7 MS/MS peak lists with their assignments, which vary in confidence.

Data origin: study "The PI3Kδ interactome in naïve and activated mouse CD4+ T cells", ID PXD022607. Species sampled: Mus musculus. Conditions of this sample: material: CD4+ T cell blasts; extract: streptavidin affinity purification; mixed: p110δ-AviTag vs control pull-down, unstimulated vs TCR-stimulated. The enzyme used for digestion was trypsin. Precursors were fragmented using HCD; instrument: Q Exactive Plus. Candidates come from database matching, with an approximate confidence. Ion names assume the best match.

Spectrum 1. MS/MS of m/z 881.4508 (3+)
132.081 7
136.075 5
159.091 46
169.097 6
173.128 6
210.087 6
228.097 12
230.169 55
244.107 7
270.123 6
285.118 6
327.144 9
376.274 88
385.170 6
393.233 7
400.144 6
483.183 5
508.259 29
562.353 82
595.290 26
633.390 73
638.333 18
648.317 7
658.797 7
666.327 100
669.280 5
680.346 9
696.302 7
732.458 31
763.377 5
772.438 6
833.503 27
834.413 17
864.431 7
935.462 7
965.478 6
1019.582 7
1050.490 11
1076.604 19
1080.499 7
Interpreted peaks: 136.075 (imm. Y), 159.091 (imm. W), 169.097 (int. AP), 230.169 (cleaved tag), 244.107 (int. GW), 376.274 (y1), 385.170 (int. PATD), 393.233 (b1), 508.259 (b2), 562.353 (y2), 595.290 (b3), 633.390 (y3), 638.333 (a4), 648.317 (b4-H2O), 666.327 (b4), 732.458 (y4), 763.377 (b5), 833.503 (y5), 834.413 (b6), 935.462 (b7), 1019.582 (y6), 1050.490 (b8), 1076.604 (y7)
Best hit: [TMT6plex]-YDSAPATDSSGTALGWTVAWK[TMT6plex]
How sure: moderate

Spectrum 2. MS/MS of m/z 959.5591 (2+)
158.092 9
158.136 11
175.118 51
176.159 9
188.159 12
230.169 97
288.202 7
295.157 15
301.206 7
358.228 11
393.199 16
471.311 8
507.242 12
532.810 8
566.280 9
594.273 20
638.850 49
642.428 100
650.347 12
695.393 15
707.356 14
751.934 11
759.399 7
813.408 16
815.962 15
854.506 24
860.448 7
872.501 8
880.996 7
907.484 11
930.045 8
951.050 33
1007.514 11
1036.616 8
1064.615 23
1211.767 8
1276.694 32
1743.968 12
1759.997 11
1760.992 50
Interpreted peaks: 158.092 (y1-NH3), 175.118 (y1), 230.169 (cleaved tag), 288.202 (y2), 393.199 (b1), 507.242 (b2), 566.280 (a3), 594.273 (b3), 638.850 (b7^2), 642.428 (y5), 695.393 (b8^2), 707.356 (b4), 751.934 (b9^2), 815.962 (b10^2), 854.506 (y7), 872.501 (b11^2), 951.050 (parent-NH3^2), 1036.616 (a5), 1064.615 (b5), 1211.767 (y8), 1276.694 (b7)
Best hit: [TMT6plex]-M[Dioxidation]NSIK[TMT6plex]PDLIQLR
How sure: high

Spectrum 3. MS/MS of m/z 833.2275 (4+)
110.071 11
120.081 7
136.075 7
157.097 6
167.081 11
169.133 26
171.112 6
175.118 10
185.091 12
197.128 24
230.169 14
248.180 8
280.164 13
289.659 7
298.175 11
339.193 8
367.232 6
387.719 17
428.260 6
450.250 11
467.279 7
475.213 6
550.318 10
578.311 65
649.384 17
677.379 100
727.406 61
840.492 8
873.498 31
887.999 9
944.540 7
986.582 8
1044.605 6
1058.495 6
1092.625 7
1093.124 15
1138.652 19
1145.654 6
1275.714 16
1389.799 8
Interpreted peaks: 110.071 (imm. H), 136.075 (imm. Y), 157.097 (int. PS-CO), 167.081 (int. PS-H2O), 169.133 (int. VP-CO), 171.112 (int. LG), 175.118 (y1), 185.091 (int. PS), 197.128 (int. VP), 230.169 (cleaved tag), 280.164 (int. PSL-H2O), 298.175 (int. PSL), 367.232 (int. PVLG), 428.260 (y4), 450.250 (b2), 550.318 (a3), 578.311 (b3), 649.384 (a4), 677.379 (b4), 727.406 (y7), 840.492 (y8), 873.498 (b6), 986.582 (b7), 1092.625 (y21^2), 1093.124 (y21^2 13C), 1138.652 (y11), 1275.714 (y12)
Best hit: [TMT6plex]-GYQVPVLGTPSLLGQSLLHGQLIPTTGPVR picked at isotope +2
How sure: moderate
Alternative assignments: [TMT6plex]-GYQVPVLGTPSLLGQ[Deamidated]SLLHGQLIPTTGPVR picked at isotope +1, very low

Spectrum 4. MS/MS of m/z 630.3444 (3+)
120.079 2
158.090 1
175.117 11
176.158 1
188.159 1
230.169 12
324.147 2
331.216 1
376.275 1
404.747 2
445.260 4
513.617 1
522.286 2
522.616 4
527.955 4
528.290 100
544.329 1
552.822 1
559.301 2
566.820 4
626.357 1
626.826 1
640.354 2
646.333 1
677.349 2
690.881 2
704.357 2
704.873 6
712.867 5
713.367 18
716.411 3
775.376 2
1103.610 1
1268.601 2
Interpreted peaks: 120.079 (imm. F), 158.090 (y1-NH3), 175.117 (y1), 230.169 (cleaved tag), 331.216 (b1), 445.260 (b2), 559.301 (b3), 566.820 (b6^2), 640.354 (b7^2), 646.333 (b4), 704.873 (b8^2), 775.376 (b5)
Best hit: [TMT6plex]-TNNSEK[TMT6plex]FERFR picked at isotope +3
How sure: very high

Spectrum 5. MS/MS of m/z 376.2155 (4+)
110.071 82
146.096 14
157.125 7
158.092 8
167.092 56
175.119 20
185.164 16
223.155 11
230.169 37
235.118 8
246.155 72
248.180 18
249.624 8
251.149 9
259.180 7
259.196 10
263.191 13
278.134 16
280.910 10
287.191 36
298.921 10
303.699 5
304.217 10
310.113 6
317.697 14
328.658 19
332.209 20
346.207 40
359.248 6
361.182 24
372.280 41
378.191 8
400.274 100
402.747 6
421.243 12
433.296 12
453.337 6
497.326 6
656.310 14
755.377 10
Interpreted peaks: 110.071 (imm. H), 158.092 (y1-NH3), 175.119 (y1), 223.155 (int. HL-CO), 230.169 (cleaved tag), 235.118 (int. PH), 246.155 (y2), 251.149 (int. HL), 259.196 (a1), 278.134 (y4^2), 287.191 (b1), 310.113 (int. H[Carbamidomethyl]D), 317.697 (b4^2), 328.658 (y5^2), 361.182 (y3), 372.280 (a2), 378.191 (y6^2), 400.274 (b2), 497.326 (b3), 656.310 (y5), 755.377 (y6)
Best hit: [TMT6plex]-GIPHLVTH[Carbamidomethyl]DAR
How sure: moderate

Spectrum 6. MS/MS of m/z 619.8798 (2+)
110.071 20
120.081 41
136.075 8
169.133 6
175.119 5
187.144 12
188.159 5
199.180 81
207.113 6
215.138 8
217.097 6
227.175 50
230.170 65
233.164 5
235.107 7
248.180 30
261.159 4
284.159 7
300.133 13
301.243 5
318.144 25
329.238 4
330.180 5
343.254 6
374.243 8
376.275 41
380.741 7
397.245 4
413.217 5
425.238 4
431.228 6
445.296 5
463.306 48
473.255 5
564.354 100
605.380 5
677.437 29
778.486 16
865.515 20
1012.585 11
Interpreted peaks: 120.081 (imm. F), 187.144 (int. TI-CO), 199.180 (a2), 207.113 (int. FS-CO), 215.138 (int. TI), 217.097 (int. FS-H2O), 227.175 (b2), 230.170 (cleaved tag), 233.164 (int. IF-CO), 235.107 (int. FS), 261.159 (int. IF), 374.243 (b3), 376.275 (y1), 380.741 (y5-H2O^2), 445.296 (y2-H2O), 463.306 (y2), 564.354 (y3), 677.437 (y4), 778.486 (y5), 865.515 (y6), 1012.585 (y7)
Best hit: LIFSTITSK[TMT6plex]
How sure: very high

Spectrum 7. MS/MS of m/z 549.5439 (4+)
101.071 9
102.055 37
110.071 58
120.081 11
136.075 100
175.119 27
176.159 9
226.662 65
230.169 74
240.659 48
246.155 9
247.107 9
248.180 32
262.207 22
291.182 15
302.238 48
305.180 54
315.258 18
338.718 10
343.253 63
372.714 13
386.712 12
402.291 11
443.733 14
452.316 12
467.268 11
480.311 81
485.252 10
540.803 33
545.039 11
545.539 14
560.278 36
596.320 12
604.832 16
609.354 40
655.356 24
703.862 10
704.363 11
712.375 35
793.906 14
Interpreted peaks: 101.071 (imm. Q), 102.055 (imm. E), 110.071 (imm. H), 120.081 (imm. F), 136.075 (imm. Y), 175.119 (y1), 230.169 (cleaved tag), 240.659 (b2^2), 305.180 (b3^2), 315.258 (a1), 343.253 (b1), 386.712 (b4^2), 443.733 (b5^2), 452.316 (a2), 467.268 (y5^2), 480.311 (b2), 485.252 (b6-H2O^2), 540.803 (y6^2), 545.039 (parent-H2O^4), 596.320 (y7-NH3^2), 604.832 (y7^2), 609.354 (b3), 655.356 (y8^2), 703.862 (y9-NH3^2), 704.363 (y9-NH3^2 13C), 712.375 (y9^2), 793.906 (y10^2)
Best hit: [TMT6plex]-LHEYNTQFQE[Carbamidomethyl]K[TMT6plex]SR
How sure: moderate